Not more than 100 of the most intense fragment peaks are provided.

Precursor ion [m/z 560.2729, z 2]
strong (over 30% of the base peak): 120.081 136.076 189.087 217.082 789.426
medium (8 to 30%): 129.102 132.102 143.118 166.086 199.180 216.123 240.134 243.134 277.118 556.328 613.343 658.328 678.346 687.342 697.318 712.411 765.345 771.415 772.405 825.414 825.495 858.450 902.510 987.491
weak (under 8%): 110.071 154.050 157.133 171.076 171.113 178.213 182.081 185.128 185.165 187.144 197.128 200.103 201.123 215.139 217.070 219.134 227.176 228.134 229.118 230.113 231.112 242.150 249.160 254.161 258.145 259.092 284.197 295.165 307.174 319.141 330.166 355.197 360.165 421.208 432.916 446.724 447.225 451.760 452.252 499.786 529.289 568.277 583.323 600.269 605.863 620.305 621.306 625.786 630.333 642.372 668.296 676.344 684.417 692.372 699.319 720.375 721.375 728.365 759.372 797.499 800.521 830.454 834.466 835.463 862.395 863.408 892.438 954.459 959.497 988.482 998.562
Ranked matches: {"KEPPPEFEF": "high"}
Chemical formula: C54H74N10O16
Monoisotopic mass: 1118.5284 Da
Error: +2.5 ppm
Bonds covered: 6 of 8
Precursor neutral mass: 1118.531 Da
Residues whose order the peaks leave open: K1-E2, P5-E6
Marked peaks: 120.081 immonium F, 166.086 y1, 240.134 b2-H2O, 258.145 b2, 277.118 y2-H2O, 355.197 b3, 452.252 b4, 668.296 y5, 678.346 b6, 765.345 y6, 825.414 b7, 862.395 y7, 954.459 b8
Probably mixed in: SELPRFQEL (2+, m/z 559.80): 132.102 y1, 217.082 b2, 330.166 b3, 583.323 b5, 692.372 y5, 789.426 y6, 858.450 b7, 902.510 y7, 987.491 b8

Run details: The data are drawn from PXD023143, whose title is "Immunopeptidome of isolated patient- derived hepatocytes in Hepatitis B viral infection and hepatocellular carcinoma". Sampled organism(s): Homo sapiens. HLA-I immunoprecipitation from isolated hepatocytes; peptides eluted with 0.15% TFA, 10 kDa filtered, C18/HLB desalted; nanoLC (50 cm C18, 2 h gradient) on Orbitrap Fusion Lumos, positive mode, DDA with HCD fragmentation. Digestion enzyme: none used. For these measurements the instrument was Orbitrap Fusion Lumos and fragmentation was done by HCD.